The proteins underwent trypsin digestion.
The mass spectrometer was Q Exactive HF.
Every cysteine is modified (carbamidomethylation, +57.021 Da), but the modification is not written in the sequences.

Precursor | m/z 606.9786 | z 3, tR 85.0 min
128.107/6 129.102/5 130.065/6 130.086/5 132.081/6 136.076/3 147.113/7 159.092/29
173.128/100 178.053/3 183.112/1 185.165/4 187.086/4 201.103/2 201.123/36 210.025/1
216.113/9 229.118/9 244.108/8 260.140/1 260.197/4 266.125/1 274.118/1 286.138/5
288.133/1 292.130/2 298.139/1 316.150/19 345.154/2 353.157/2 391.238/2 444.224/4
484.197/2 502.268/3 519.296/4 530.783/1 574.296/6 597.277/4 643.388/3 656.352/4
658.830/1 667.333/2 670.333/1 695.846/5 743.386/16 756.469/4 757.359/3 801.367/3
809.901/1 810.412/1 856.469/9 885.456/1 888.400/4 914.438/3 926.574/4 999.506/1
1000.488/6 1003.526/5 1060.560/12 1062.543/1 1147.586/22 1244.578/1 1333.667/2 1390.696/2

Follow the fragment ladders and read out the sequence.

Converting the precursor at m/z 606.9786 (3+) to neutral mass gives 1817.914 Da.

y fragments, read from the C-terminus, starting with one water and one proton (19.018):
y1 147.113: +128.095 = K
y2 260.197: +113.084 = L/I
y3 391.238: +131.041 = M
y4 519.296: +128.058 = Q
y5 656.352: +137.056 = H
y6 743.386: +87.034 = S
y7 856.469: +113.083 = L/I
y8 1003.526: +147.057 = F
y9 1060.560: +57.034 = G
y10 1147.586: +87.026 = S
y11 1333.667: +186.081 = W
y12 1390.696: +57.029 = G
Intact peptide (MH+) less the final y ion: 428.23 = a gap (residues unknown)

b series from the N-terminal end, starting value H+ (1.007):
b2 201.123: +200.116 = a mass that would fit L/I + S, or T + V
b3 316.150: +115.027 = D

From b 316.150, y 1390.696 and the neutral mass: 113.08 = L/I

The steps fix [200.116]DLGWSGFLSHQMLK, where a mass stands for residues that they leave open. Read L as L or I.

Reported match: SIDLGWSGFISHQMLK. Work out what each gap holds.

200.116 = SI (calculated 200.116)
Total: 1817.913 Da calculated, 1817.914 Da from the precursor.

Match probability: 99%
Fragment matches: [(129.102, "y1-H2O"), (130.086, "y1-NH3"), (147.113, "y1"), (159.092, "imm W"), (173.128, "a2"), (183.112, "b2-H2O"), (201.123, "b2"), (216.113, "GW-CO internal"), (229.118, "ID internal"), (244.108, "GW internal"), (260.197, "y2"), (266.125, "HQ internal"), (274.118, "WS internal"), (286.138, "DLG internal"), (292.130, "SGF internal"), (298.139, "b3-H2O"), (316.150, "b3"), (353.157, "SHQ internal"), (391.238, "y3"), (444.224, "LGWS internal"), (484.197, "SHQM internal"), (502.268, "y8 2+"), (519.296, "y4"), (530.783, "y9 2+"), (574.296, "y10 2+"), (656.352, "y5"), (658.830, "y11-NH3 2+"), (667.333, "y11 2+"), (695.846, "y12 2+"), (743.386, "y6"), (809.901, "y14 2+"), (856.469, "y7"), (1003.526, "y8"), (1060.560, "y9"), (1147.586, "y10"), (1333.667, "y11"), (1390.696, "y12")]